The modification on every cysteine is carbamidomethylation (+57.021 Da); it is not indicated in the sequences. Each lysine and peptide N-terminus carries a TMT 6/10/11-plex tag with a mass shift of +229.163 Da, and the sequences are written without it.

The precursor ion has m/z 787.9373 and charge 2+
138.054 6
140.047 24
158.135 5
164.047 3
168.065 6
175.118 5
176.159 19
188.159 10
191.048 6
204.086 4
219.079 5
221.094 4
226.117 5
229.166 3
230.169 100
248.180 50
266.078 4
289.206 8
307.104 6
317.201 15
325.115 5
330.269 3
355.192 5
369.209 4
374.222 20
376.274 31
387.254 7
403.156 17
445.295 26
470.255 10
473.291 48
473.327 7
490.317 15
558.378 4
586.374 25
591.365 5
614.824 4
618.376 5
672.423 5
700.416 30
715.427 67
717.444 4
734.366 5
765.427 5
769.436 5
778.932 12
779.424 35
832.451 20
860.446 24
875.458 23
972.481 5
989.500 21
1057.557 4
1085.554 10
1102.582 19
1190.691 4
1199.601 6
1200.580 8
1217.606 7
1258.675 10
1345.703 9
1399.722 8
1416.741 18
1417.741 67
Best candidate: SGVLNCPQNK (99%)
Elemental formula: C61[13C]8H117N17[15N]2O20S; Monoisotopic mass: 1573.8652 Da; Explained intensity: 62%; Source protein: SUEL-type lectin domain-containing protein (NEMVEDRAFT_v1g87157, A7RMZ6); Residues: 7-16; Taxon: Nematostella vectensis
Ion assignments:
376.27,y1
490.32,y2
618.38,y3
715.43,y4
875.46,y5
989.50,y6
1102.58,y7
1258.68,y9
317.20,b1
374.22,b2
473.29,b3
586.37,b4
700.42,b5
860.45,b6
1085.55,b8
1199.60,b9
972.48,y6-NH3
289.21,a1
445.30,a3
558.38,a4
672.42,a5
832.45,a6
1057.56,a8
778.93,p-H2O++
779.42,p-NH3++
226.12,internal-PQ
230.17,intact tag

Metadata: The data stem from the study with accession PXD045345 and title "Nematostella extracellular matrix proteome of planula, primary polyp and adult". Sampled organism(s): Nematostella vectensis. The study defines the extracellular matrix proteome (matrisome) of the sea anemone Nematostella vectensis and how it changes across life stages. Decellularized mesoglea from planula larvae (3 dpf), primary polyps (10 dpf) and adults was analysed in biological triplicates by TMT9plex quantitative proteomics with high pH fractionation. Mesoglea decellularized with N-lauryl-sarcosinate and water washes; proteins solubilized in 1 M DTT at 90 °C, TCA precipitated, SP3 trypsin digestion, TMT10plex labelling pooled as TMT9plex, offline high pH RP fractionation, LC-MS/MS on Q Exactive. Sample details: material: decellularized mesoglea (extracellular matrix). Digestion enzyme: trypsin. Source instrument: Q Exactive.